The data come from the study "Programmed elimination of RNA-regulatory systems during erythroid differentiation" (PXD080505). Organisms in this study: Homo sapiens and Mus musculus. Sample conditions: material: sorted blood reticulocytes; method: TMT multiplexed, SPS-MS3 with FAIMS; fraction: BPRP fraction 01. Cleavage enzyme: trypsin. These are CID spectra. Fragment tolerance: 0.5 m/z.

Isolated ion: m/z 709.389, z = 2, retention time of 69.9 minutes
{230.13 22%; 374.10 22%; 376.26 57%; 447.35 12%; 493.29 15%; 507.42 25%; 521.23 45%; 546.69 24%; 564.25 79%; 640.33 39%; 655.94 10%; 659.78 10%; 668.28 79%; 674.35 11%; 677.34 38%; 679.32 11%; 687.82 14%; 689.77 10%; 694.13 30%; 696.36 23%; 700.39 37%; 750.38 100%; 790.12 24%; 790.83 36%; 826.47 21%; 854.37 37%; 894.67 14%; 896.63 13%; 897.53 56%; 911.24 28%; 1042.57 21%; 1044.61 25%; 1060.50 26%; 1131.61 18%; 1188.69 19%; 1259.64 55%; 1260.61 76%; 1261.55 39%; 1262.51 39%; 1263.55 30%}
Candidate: [TMT6plex]-GSFFWGMK[TMT6plex], very strong
Modifications: a TMT 6/10/11-plex tag on the N-terminus and a TMT 6/10/11-plex tag on K8; Chemical formula: C63[13C]8H102N12[15N]2O14S; Backbone bonds with an ion: 7 of 7; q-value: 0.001; Neutral mass: 1416.763 Da; Order not fixed by the main ion series: none
Peaks accounted for:
m/z 750.38: y4
m/z 564.25: y3
m/z 668.28: b4
m/z 376.26: y1
m/z 897.53: y5
m/z 521.23: b3
m/z 854.37: b5
m/z 700.39: prec-18(2+)
m/z 1044.61: y6
m/z 507.42: y2
m/z 374.10: b2
m/z 1042.57: b7
m/z 1131.61: y7
m/z 493.29: a3